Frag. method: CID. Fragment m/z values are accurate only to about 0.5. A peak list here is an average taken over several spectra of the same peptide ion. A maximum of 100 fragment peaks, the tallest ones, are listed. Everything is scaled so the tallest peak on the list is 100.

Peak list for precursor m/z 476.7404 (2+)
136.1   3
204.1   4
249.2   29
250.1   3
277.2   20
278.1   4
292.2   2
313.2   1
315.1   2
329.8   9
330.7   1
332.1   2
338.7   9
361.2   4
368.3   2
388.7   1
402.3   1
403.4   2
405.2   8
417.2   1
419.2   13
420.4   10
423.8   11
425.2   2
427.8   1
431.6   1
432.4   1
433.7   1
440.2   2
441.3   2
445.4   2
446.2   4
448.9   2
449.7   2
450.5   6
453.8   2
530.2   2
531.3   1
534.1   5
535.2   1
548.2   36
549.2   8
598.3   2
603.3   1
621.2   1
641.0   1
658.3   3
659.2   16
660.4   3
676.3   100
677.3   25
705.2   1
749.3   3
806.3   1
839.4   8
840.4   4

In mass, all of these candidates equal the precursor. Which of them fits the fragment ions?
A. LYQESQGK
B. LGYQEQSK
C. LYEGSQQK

Option A. The b and y ions that match come to 14 for A, 3 for B and 7 for C.

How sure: very high, 99%
Ions assigned:
y6	676.3
y5	548.2
a2	249.2
y6 isotope	677.3
b2	277.2
y6-17	659.2
y4	419.2
y6-18^2	329.8
y6^2	338.7
b3	405.2
y7	839.4
y5 isotope	549.2
b4	534.1
y7 isotope	840.4
y2	204.1
b6	749.3
y6-18	658.3
immonium Y	136.1
y5-18	530.2
y3	332.1
b4 isotope	535.2